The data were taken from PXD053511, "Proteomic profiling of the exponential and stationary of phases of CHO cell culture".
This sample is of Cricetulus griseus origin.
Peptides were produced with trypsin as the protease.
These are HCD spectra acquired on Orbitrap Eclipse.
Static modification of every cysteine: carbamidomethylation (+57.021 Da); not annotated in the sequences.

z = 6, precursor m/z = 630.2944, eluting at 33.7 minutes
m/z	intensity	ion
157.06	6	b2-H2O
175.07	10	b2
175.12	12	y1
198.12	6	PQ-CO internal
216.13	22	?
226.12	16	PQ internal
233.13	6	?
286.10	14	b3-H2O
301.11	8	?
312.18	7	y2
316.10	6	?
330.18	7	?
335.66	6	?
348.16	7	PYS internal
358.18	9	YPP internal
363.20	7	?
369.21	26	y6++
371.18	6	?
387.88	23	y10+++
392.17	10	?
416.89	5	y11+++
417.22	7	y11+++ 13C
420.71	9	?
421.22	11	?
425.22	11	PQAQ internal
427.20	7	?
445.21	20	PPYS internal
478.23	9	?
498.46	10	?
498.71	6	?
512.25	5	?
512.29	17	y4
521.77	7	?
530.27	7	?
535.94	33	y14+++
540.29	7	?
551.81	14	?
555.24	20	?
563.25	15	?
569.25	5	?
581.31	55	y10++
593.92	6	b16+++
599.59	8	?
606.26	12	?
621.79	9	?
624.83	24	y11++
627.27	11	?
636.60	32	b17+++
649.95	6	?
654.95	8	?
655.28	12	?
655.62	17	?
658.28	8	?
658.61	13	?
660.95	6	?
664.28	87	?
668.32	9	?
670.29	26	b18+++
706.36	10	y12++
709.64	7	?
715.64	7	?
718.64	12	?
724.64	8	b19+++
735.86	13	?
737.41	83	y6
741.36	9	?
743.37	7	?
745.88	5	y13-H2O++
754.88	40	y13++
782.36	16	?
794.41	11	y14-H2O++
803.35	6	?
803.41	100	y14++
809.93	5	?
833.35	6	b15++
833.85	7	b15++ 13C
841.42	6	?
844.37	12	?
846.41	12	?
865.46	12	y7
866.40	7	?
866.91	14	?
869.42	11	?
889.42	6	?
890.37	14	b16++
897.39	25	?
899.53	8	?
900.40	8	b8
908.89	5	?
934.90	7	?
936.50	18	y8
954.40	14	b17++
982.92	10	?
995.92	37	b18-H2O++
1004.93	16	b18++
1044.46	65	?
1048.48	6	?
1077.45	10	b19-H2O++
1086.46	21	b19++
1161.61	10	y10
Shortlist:
1. SSEPVREDSSGMHHENQTYPPYSPQAQPQSIHR, 99%
Monoisotopic mass: 3775.7033 Da | Explained intensity: 54% | From protein: Zona occludens protein 1 (Tjp1, A0A9J7JLA0) | Organism: Cricetulus griseus